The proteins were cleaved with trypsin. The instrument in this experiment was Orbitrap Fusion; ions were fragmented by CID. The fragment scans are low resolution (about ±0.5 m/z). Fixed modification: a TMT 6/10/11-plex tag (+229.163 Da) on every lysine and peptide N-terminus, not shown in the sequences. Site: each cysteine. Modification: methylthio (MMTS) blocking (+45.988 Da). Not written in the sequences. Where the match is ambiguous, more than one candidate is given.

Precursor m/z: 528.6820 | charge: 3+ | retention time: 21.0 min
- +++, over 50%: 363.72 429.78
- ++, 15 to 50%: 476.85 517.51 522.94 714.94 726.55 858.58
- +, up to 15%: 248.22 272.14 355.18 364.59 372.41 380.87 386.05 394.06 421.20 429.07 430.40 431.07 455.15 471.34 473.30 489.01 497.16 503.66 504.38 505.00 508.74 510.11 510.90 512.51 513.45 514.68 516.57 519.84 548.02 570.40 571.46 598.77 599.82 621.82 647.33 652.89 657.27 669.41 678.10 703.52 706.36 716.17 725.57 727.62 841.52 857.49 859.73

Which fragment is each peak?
{"363.72": "y4²⁺", "421.20": "y5²⁺", "429.78": "b3²⁺", "522.94": "precursor-H2O³⁺", "725.57": "b2-H2O", "726.55": "y4", "727.62": "y4 isotope", "858.58": "b3", "859.73": "b3 isotope"}

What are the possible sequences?
  RKDPKPR: high, 90%

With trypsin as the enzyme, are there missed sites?
Missed cleavage count: 2; located after R1 and K2.

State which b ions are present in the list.
b3.

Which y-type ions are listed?
y4 and y5.